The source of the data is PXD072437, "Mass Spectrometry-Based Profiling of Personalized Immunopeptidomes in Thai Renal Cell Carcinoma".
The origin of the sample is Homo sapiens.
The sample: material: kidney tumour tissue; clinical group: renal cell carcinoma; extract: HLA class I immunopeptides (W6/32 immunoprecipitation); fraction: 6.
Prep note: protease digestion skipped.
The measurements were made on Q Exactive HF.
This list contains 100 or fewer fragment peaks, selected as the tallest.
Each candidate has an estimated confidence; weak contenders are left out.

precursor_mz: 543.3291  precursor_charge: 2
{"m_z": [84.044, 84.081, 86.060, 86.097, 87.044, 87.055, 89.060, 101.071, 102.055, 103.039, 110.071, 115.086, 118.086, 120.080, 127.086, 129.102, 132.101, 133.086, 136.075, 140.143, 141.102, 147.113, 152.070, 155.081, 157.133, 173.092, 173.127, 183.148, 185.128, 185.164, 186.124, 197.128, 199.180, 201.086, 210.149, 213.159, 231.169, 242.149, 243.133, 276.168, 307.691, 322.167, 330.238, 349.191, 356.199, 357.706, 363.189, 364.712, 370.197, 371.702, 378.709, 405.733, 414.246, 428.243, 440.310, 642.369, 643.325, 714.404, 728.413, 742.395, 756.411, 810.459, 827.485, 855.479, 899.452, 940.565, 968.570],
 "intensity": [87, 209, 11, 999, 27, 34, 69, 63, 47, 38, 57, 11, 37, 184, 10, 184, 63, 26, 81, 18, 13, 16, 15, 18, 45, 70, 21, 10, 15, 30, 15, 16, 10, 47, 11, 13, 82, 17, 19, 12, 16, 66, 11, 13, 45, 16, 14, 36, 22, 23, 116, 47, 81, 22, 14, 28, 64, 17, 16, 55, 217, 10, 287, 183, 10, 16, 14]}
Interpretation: LPRQFNVIV, probability 90%
Modifications: none | Error: +4.0 ppm | Cleavages seen: 4 of 8 | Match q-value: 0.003 | Source protein: Nesprin-1 (SYNE1, Q8NF91) | Location: 4648-4656 | Species: Homo sapiens | Order taken from the database: L1-F5
Fragment assignments: 86.097 -> immonium L/I; 827.485 -> a7; 756.411 -> b6; 120.080 -> immonium F; 855.479 -> b7; 378.709 -> b6(2+); 84.044 -> immonium Q-17; 231.169 -> y2; 643.325 -> internal-PRQFN; 101.071 -> immonium Q; 742.395 -> internal-PRQFNV; 118.086 -> y1; 87.055 -> immonium N; 642.369 -> b5; 370.197 -> b6-17(2+); 428.243 -> b7(2+); 728.413 -> a6; 940.565 -> a8; 968.570 -> b8; 213.159 -> y2-18; 330.238 -> y3; 183.148 -> a2